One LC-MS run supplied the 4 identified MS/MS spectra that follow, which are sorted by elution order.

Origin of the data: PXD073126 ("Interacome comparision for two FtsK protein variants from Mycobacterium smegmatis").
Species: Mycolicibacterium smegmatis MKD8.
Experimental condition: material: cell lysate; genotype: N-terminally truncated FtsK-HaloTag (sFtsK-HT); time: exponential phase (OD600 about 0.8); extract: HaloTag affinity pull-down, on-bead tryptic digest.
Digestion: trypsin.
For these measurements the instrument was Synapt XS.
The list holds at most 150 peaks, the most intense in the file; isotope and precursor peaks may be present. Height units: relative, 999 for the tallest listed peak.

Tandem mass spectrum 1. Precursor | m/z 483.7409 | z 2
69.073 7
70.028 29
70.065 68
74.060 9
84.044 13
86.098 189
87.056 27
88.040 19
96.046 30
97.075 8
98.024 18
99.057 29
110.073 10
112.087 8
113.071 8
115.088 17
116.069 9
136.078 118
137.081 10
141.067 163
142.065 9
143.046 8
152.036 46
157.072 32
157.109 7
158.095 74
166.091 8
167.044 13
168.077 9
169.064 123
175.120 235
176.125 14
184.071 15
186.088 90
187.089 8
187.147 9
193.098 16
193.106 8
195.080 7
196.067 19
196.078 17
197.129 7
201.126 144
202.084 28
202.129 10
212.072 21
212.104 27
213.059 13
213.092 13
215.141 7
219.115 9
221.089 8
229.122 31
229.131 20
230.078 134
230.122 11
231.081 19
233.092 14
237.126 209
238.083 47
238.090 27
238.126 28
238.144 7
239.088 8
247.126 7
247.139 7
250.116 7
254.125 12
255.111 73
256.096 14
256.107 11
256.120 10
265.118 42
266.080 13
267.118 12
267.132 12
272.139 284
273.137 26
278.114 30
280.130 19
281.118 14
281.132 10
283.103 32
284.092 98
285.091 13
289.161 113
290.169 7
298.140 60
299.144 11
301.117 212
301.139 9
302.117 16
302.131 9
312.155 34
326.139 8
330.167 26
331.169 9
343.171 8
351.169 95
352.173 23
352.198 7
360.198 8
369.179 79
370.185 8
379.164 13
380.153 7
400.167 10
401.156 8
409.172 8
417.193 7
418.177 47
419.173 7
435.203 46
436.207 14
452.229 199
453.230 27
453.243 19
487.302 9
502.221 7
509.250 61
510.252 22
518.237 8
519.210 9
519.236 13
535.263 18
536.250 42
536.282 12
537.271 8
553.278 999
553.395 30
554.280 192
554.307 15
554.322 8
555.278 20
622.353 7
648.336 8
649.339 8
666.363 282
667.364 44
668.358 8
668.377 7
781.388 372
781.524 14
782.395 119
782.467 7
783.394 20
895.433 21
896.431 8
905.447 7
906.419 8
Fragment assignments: 74.060: imm T; 86.098: imm L/I; 87.056: imm N; 88.040: imm D; 112.087: imm R-NH3; 136.078: imm Y; 137.081: imm Y+i; 157.109: y1-H2O; 158.095: a2; 168.077: b2-H2O; 169.064: b2-NH3; 175.120: y1; 176.125: y1+i; 186.088: b2; 187.089: b2+i; 187.147: IT-CO internal; 197.129: IT-H2O internal; 201.126: DI-CO internal; 202.084: ND-CO internal; 202.129: DI-CO internal+i; 215.141: IT internal; 229.122: DI internal; 230.078: ND internal; 230.122: DI internal+i; 231.081: ND internal+i; 237.126: TY-CO internal; 265.118: TY internal; 272.139: y2-NH3; 278.114: YN internal; 283.103: b3-H2O; 284.092: b3-NH3; 289.161: y2; 301.117: b3; 312.155: DIT-H2O internal; 330.167: DIT internal; 331.169: DIT internal+i; 379.164: TYN internal; 435.203: y3-NH3; 436.207: y3-NH3+i; 452.229: y3; 453.230: y3+i; 535.263: y4-H2O; 536.250: y4-NH3; 553.278: y4; 554.280: y4+i; 649.339: y5-NH3; 666.363: y5; 667.364: y5+i; 781.388: y6; 782.395: y6+i; 783.394: y6+2i; 895.433: y7; 896.431: y7+i
Best candidate: ANDITYNR [99%]

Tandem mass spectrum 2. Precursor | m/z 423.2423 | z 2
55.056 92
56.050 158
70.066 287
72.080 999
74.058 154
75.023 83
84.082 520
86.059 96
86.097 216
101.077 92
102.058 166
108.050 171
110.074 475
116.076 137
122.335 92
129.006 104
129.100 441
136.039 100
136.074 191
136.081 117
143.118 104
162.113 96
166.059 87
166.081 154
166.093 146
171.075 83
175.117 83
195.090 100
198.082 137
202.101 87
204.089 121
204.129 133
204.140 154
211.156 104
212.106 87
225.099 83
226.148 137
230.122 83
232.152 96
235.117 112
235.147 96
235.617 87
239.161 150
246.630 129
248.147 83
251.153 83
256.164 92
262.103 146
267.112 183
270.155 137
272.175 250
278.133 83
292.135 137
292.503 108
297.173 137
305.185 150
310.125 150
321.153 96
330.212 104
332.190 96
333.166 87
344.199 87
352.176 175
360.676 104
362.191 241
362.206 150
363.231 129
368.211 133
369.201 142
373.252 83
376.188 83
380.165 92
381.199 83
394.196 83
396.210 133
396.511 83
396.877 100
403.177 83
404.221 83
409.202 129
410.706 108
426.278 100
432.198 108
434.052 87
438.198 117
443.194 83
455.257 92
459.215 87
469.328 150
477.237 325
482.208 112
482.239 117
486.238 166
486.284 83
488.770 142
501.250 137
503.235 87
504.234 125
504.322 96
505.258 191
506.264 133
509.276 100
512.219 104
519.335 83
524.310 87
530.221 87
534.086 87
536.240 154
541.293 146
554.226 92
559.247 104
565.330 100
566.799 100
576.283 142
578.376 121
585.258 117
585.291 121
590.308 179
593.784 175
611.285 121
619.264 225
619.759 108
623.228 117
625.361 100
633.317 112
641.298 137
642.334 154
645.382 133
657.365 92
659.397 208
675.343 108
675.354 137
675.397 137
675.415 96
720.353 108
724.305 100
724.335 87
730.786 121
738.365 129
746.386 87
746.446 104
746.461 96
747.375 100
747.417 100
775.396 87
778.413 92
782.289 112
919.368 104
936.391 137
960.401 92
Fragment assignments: 72.080: imm V; 84.082: imm K-NH3; 129.100: y1-H2O; 143.118: a2; 305.185: y3; 344.199: y4-H2O; 362.206: y4; 459.215: y5-H2O; 477.237: y5; 541.293: b6; 642.334: b7; 657.365: y7-H2O; 675.354: y7
Best candidate: VAVVDGTGK [90%]

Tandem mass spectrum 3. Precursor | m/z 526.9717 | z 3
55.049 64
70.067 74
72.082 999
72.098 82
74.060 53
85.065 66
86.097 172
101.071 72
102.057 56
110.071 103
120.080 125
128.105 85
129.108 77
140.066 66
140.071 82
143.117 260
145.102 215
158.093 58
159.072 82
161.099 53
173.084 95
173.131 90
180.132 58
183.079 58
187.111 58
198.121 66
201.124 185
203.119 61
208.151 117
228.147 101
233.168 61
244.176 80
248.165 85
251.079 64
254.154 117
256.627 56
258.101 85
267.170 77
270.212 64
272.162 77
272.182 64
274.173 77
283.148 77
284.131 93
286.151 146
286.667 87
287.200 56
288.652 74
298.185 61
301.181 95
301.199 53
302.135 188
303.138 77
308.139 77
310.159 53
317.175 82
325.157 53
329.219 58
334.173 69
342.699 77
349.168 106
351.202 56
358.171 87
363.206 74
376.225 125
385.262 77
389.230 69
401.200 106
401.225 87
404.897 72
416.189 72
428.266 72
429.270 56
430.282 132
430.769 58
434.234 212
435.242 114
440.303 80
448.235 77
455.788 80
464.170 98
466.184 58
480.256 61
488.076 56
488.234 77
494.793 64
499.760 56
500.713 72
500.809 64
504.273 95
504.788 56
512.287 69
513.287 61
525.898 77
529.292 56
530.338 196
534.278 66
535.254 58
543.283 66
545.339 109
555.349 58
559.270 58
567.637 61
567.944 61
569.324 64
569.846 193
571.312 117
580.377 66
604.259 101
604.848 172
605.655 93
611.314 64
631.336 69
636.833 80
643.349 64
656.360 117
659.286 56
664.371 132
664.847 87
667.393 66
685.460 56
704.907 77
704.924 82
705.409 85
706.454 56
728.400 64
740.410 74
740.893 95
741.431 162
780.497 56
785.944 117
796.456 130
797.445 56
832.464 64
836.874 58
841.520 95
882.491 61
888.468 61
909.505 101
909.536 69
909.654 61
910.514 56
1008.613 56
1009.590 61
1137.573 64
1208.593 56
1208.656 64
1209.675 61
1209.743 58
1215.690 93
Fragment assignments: 70.067: imm P; 72.082: imm V; 74.060: y1^2; 86.097: imm L/I; 102.057: imm E; 110.071: imm H; 143.117: a2; 272.162: AVT internal; 301.181: y3; 302.135: TAE internal; 303.138: TAE internal+i; 530.338: y5; 569.324: y10^2; 571.312: b6; 604.848: y11^2; 631.336: b12-NH3^2; 667.393: y6; 704.907: y13^2; 705.409: y13^2+i; 740.410: y14^2; 909.505: y8; 910.514: y8+i; 1208.656: y11
Best candidate: VAVTAEVLEHTKGPK [95%]

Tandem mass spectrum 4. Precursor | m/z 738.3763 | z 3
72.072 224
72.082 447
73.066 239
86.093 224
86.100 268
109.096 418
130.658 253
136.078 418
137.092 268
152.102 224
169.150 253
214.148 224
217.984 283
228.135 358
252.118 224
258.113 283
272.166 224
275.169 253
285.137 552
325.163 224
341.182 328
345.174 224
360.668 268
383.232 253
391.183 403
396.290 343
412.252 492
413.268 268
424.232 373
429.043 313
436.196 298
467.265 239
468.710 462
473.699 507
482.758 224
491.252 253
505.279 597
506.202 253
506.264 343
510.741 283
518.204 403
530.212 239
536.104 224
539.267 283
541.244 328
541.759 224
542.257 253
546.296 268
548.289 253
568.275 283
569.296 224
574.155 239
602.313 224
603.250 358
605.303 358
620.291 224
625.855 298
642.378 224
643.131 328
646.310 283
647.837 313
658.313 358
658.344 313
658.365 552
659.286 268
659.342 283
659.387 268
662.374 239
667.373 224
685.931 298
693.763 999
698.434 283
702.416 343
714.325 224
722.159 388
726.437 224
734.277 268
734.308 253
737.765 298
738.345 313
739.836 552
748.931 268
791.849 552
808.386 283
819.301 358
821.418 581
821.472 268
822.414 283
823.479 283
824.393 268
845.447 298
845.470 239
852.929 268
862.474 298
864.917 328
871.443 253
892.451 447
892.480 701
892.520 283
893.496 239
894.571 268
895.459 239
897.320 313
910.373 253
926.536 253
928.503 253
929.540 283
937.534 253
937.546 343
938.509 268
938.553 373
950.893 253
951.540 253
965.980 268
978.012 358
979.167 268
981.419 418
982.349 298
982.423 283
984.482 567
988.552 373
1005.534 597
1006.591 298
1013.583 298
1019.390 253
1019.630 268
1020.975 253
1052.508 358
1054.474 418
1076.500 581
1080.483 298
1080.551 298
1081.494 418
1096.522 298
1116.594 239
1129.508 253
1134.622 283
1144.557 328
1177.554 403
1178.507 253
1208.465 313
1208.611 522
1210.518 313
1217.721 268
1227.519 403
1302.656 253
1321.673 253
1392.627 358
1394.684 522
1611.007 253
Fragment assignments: 72.082: imm V; 86.093: imm L/I; 136.078: imm Y; 228.135: y4-NH3^2; 272.166: y2; 658.344: y6; 821.418: y7; 892.451: y8; 910.373: b8; 981.419: b9; 982.423: b9+i; 1005.534: y9; 1080.483: b10
Best candidate: TTERDGYSAVQLAYGEISPR [90%]